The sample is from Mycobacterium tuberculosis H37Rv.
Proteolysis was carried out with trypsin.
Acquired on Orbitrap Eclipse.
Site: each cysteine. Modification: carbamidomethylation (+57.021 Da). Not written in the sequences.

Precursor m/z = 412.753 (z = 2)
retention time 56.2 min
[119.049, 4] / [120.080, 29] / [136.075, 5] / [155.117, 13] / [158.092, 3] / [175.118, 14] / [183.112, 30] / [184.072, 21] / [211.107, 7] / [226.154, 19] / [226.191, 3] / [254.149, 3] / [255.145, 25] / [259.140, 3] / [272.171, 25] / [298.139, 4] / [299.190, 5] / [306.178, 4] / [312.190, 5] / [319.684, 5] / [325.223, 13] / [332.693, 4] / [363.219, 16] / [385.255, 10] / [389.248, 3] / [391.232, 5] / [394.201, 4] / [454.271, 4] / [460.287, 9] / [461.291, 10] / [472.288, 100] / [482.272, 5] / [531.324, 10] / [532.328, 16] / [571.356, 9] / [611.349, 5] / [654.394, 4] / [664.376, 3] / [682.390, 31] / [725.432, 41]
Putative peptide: AVAPPTIR
P(correct): 85%
Competing matches: none found
Formula: C37H65N11O10
Calculated mass: 823.4916 Da
Backbone bonds with an ion: 3 of 7
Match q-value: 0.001
Source protein: Uncharacterized protein (ERS007703_05069, A0A0U0T9S7)
Taxon: Mycobacterium tuberculosis
Stretches of unproven order: A1-V2, A3-P5, T6-I7
Marked peaks:
y1	175.118
y6	654.394
y1-NH3	158.092
y3	389.248